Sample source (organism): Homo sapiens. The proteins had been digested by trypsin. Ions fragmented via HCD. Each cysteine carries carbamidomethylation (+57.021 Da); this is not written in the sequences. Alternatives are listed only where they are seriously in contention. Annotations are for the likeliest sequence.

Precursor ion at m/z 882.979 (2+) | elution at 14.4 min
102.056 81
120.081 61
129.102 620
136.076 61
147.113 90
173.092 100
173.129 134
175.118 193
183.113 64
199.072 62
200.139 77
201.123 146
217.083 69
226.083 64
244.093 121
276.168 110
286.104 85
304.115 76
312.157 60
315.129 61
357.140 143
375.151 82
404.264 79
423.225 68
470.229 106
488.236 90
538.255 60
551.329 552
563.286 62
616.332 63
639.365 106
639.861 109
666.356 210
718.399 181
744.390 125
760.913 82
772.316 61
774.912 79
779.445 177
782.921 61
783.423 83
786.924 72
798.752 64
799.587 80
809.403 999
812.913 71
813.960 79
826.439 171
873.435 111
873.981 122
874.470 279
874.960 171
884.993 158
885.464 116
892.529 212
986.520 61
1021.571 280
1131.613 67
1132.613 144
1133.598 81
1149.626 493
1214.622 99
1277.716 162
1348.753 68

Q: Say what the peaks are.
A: y(1) = 175.118; y(2) = 276.168; y(3) = 404.264; y(4) = 551.329; y(5) = 666.356; y(6) = 779.445; y(7) = 892.529; y(8) = 1021.571; y(9) = 1149.626; y(10) = 1277.716; y(10)++ = 639.365; y(11) = 1348.753; y(12)++ = 718.399; y(13)++ = 782.921; y(14)++ = 826.439; b(2) = 201.123; b(5) = 488.236; b(6) = 616.332; b(7) = 744.390; b(8) = 873.435; b(9) = 986.520; b(11) = 1214.622; y(9)-H2O = 1131.613; y(9)-NH3 = 1132.613; b(2)-H2O = 183.113; b(3)-H2O = 312.157; b(5)-H2O = 470.229; b(14)-H2O++ = 786.924; a(2) = 173.129; precursor-H2O++ = 873.981; precursor-NH3++ = 874.470; int. SE-H2O = 199.072; int. AK = 200.139; int. SE = 217.083; int. SES-H2O = 286.104; int. SES = 304.115; int. SESA = 375.151; E immonium = 102.056; F immonium = 120.081; y(10)++ isotope = 639.861; y(13)++ isotope = 783.423

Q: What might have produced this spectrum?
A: ISESAKQELIDFKTR (confidence 99%)